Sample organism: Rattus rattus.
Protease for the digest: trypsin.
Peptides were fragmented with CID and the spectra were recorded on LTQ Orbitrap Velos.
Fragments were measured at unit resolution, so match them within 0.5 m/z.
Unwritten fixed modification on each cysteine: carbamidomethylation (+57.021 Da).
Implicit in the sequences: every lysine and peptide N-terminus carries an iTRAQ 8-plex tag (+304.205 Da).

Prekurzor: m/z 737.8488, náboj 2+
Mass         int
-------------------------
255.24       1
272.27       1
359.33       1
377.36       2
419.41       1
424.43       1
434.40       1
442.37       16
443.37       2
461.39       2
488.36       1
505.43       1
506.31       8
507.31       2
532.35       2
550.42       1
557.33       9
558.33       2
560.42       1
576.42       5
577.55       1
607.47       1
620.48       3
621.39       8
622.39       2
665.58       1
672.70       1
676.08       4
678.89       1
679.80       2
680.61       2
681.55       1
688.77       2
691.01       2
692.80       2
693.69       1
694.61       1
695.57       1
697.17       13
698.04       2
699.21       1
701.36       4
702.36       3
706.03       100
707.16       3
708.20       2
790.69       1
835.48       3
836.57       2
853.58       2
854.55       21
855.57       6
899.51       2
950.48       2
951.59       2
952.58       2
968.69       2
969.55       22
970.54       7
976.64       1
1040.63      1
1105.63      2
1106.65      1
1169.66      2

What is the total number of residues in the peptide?
Number of residues: 9.

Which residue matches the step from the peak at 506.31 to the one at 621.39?
Spacing 115.08 -> aspartate (D), residue mass 115.03.

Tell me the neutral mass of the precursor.
1473.683 Da, the result of (m/z minus 1.00728) times 2.

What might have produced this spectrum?
RDYDDM(ox)SPR
Reliability: 0.98

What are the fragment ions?
| m/z | ion |
|---|---|
| 969.55 | b5 |
| 854.55 | b4 |
| 621.39 | y5 |
| 506.31 | y4 |
| 970.54 | b5 isotope |
| 855.57 | b4 isotope |
| 576.42 | b2 |
| 951.59 | b5-H2O |
| 622.39 | y5 isotope |
| 507.31 | y4 isotope |
| 577.55 | b2 isotope |

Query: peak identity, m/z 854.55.
m/z 854.55 is identified as b4, representing the first 4 residues (RDYD), charge 1+.

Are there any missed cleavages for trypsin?
The enzyme failed to cut after R1, giving a count of 1.

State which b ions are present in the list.
b2, b4 and b5.

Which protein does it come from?
Heterogeneous nuclear ribonucleoprotein K (Hnrnpk, P61980, Rattus norvegicus), residues 278 to 286 (shared; other genes: 5).